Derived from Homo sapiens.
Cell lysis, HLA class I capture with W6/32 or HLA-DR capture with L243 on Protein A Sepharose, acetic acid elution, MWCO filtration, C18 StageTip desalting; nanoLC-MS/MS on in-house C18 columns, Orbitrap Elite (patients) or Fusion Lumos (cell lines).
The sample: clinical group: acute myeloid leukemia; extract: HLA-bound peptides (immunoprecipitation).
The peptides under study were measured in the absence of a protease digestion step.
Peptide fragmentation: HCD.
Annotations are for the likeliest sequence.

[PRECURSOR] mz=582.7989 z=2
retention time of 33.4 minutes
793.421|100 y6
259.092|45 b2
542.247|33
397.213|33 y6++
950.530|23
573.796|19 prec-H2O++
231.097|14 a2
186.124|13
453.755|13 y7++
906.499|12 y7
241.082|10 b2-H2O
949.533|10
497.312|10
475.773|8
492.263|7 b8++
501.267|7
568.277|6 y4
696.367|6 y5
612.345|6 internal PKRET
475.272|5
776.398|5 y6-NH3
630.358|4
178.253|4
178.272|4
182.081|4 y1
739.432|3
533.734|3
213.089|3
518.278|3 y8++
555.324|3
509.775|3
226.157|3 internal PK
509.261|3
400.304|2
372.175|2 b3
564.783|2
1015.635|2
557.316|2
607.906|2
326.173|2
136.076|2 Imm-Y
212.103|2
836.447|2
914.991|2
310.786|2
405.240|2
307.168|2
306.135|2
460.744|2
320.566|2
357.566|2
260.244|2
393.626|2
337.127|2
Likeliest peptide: EEIPKRETY
P(correct): 99%
PTMs: none; Precursor mass error: +0.9 ppm; Share of listed intensity explained: 61%; Residues the ladder does not order: R6-T8